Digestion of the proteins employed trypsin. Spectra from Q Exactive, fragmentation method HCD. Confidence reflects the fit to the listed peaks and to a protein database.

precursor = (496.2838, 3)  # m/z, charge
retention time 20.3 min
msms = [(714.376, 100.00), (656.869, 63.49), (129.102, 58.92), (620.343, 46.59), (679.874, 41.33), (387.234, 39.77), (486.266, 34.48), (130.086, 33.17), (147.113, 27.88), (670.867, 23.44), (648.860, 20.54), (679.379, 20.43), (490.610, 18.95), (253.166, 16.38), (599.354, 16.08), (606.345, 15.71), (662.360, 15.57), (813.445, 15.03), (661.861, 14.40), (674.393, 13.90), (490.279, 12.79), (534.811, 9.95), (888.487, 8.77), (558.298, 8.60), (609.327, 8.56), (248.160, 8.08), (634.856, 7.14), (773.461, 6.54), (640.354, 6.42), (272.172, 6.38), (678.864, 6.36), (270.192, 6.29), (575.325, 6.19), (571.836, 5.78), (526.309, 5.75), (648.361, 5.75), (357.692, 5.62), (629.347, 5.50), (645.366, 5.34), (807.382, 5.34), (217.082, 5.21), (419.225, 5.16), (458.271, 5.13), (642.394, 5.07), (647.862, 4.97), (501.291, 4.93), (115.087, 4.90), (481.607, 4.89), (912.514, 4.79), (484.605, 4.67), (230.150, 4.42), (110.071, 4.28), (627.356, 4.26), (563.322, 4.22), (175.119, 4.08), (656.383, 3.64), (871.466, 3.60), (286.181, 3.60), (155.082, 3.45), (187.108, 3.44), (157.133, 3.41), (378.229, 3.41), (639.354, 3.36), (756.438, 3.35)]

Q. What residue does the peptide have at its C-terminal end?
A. K = lysine.

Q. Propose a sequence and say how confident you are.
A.
1) LRSELDVVRGNTK [high]

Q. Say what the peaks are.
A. b6 714.376, y1-H2O 129.102, b11 2+ 620.343, y7 2+ 387.234, b4 486.266, y1-NH3 130.086, y1 147.113, b12 2+ 670.867, precursor-NH3 3+ 490.610, b2-NH3 253.166, b5 599.354, b12-NH3 2+ 662.360, b7 813.445, b12-H2O 2+ 661.861, y6 674.393, precursor-H2O 3+ 490.279, b9 2+ 534.811, y8 888.487, y5-NH3 558.298, y11 2+ 609.327, y2 248.160, y7 773.461, y12-NH3 2+ 678.864, b2 270.192, y5 575.325, b6 2+ 357.692, internal SE 217.082, y4 419.225, a4 458.271, y9 2+ 501.291, b8 912.514, y2-H2O 230.150, b10 2+ 563.322, y6-H2O 656.383, y8-NH3 871.466, y7-H2O 2+ 378.229, y7-NH3 756.438